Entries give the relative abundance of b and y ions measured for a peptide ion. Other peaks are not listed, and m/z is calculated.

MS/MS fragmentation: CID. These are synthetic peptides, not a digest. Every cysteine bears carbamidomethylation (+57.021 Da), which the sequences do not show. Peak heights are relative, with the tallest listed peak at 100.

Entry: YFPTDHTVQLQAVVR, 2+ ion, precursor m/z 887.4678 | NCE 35
274.187 = 1 y2, 311.139 = 1 b2, 373.256 = 1 y3, 408.192 = 1 b3, 444.293 = 2 y4
481.224 = 1 b8^2+, 507.309 = 1 y9^2+, 509.239 = 1 b4, 545.254 = 1 b9^2+, 572.352 = 1 y5
575.838 = 1 y10^2+, 601.796 = 1 b10^2+, 624.266 = 1 b5, 633.352 = 2 y11^2+, 665.825 = 1 b11^2+
683.875 = 1 y12^2+, 685.436 = 1 y6, 701.344 = 2 b12^2+, 732.402 = 100 y13^2+, 761.325 = 1 b6
800.412 = 1 b14^2+, 805.936 = 5 y14^2+, 813.494 = 1 y7, 862.373 = 1 b7, 912.562 = 1 y8
961.441 = 1 b8, 1013.610 = 1 y9, 1089.500 = 1 b9, 1202.584 = 1 b10, 1265.696 = 2 y11
1330.643 = 2 b11, 1366.744 = 2 y12, 1401.680 = 1 b12, 1463.797 = 3 y13, 1500.748 = 1 b13
1599.817 = 1 b14

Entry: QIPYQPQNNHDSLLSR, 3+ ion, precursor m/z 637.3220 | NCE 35
242.150 = 3 b2, 262.151 = 1 y2, 288.179 = 1 y5^2+, 339.203 = 1 b3, 345.693 = 1 y6^2+
375.235 = 1 y3, 414.222 = 1 y7^2+, 471.244 = 1 y8^2+, 488.319 = 1 y4, 502.266 = 1 b4
528.265 = 1 y9^2+, 575.351 = 2 y5, 592.294 = 1 y10^2+, 610.794 = 1 b10^2+, 630.325 = 1 b5
640.821 = 1 y11^2+, 668.307 = 1 b11^2+, 690.378 = 1 y6, 704.850 = 1 y12^2+, 727.377 = 1 b6
768.365 = 1 b13^2+, 786.382 = 1 y13^2+, 827.437 = 1 y7, 834.908 = 100 y14^2+, 855.436 = 1 b7
868.424 = 1 b15^2+, 941.480 = 1 y8, 969.479 = 1 b8, 1055.523 = 1 y9, 1183.581 = 1 y10
1220.581 = 1 b10, 1280.634 = 1 y11, 1408.693 = 1 y12

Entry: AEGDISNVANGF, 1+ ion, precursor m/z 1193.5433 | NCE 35
337.151 = 4 y3, 373.135 = 3 b4, 408.188 = 2 y4, 486.219 = 9 b5, 507.256 = 3 y5
573.251 = 1 b6, 621.299 = 16 y6, 687.294 = 9 b7, 708.331 = 24 y7, 786.363 = 71 b8
821.415 = 8 y8, 857.400 = 36 b9, 936.442 = 11 y9, 971.443 = 58 b10, 993.464 = 20 y10
1028.464 = 100 b11, 1122.506 = 1 y11

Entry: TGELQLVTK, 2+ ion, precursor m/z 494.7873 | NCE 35
147.113 = 6 y1, 159.076 = 18 b2, 248.160 = 94 y2, 288.119 = 41 b3, 294.689 = 2 y5^2+
347.229 = 47 y3, 351.231 = 1 y6^2+, 401.203 = 31 b4, 415.753 = 11 y7^2+, 444.263 = 6 y8^2+
460.313 = 52 y4, 529.262 = 20 b5, 588.372 = 67 y5, 642.346 = 23 b6, 701.456 = 100 y6
741.414 = 90 b7, 830.498 = 42 y7, 842.462 = 17 b8, 887.520 = 10 y8

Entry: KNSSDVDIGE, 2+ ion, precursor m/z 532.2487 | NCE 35
205.082 = 37 y2, 243.145 = 1 b2, 266.622 = 1 b5^2+, 316.156 = 1 b6^2+, 318.166 = 11 y3
330.177 = 1 b3, 373.669 = 1 b7^2+, 417.209 = 2 b4, 430.211 = 4 b8^2+, 433.193 = 19 y4
458.722 = 6 b9^2+, 532.236 = 1 b5, 532.261 = 1 y5, 631.305 = 30 b6, 647.288 = 1 y6
734.320 = 2 y7, 746.332 = 24 b7, 821.352 = 2 y8, 859.416 = 100 b8, 916.437 = 28 b9
935.395 = 1 y9

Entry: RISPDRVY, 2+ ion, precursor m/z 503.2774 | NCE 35
182.081 = 31 y1, 270.192 = 5 b2, 281.150 = 6 y2, 285.156 = 1 b5^2+, 325.169 = 2 y5^2+
357.224 = 13 b3, 363.206 = 93 b6^2+, 368.685 = 3 y6^2+, 412.741 = 76 b7^2+, 425.227 = 3 y7^2+
437.251 = 100 y3, 454.277 = 8 b4, 552.278 = 20 y4, 569.304 = 96 b5, 649.330 = 12 y5
725.405 = 11 b6, 736.362 = 19 y6, 824.474 = 14 b7, 849.446 = 18 y7

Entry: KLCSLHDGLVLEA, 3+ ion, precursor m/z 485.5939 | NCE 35
219.098 = 4 y2, 242.186 = 1 b2, 245.128 = 1 b4^2+, 332.182 = 3 y3, 370.200 = 1 b6^2+
402.217 = 1 b3, 427.224 = 2 y8^2+, 427.713 = 2 b7^2+, 431.250 = 1 y4, 456.224 = 44 b8^2+
489.249 = 1 b4, 512.766 = 3 b9^2+, 527.282 = 1 y10^2+, 544.334 = 1 y5, 562.300 = 36 b10^2+
601.356 = 1 y6, 602.333 = 1 b5, 607.298 = 1 y11^2+, 618.842 = 46 b11^2+, 663.840 = 1 y12^2+
683.363 = 100 b12^2+, 716.383 = 1 y7, 739.392 = 1 b6, 854.419 = 1 b7, 1024.524 = 1 b9
1123.593 = 1 b10, 1236.677 = 1 b11

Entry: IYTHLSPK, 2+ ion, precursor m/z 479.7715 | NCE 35
147.113 = 2 y1, 244.166 = 8 y2, 258.134 = 1 b4^2+, 277.155 = 17 b2, 291.174 = 2 y5^2+
314.676 = 1 b5^2+, 331.198 = 21 y3, 341.698 = 19 y6^2+, 358.192 = 1 b6^2+, 378.202 = 5 b3
406.719 = 1 b7^2+, 423.229 = 19 y7^2+, 444.282 = 11 y4, 515.261 = 6 b4, 581.341 = 16 y5
628.345 = 13 b5, 682.388 = 100 y6, 715.377 = 10 b6, 812.430 = 5 b7, 845.452 = 15 y7

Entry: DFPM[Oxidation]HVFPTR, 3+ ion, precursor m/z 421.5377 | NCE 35
175.119 = 1 y1, 187.113 = 1 y3^2+, 260.648 = 1 y4^2+, 263.103 = 11 b2, 276.167 = 1 y2
310.182 = 1 y5^2+, 322.628 = 1 b5^2+, 360.155 = 1 b3, 372.163 = 1 b6^2+, 373.219 = 6 y3
378.711 = 1 y6^2+, 445.697 = 3 b7^2+, 452.229 = 2 y7^2+, 494.223 = 1 b8^2+, 500.755 = 100 y8^2+
507.191 = 1 b4, 520.288 = 1 y4, 574.289 = 1 y9^2+, 619.356 = 1 y5, 644.250 = 1 b5
743.318 = 1 b6, 756.415 = 1 y6, 890.387 = 1 b7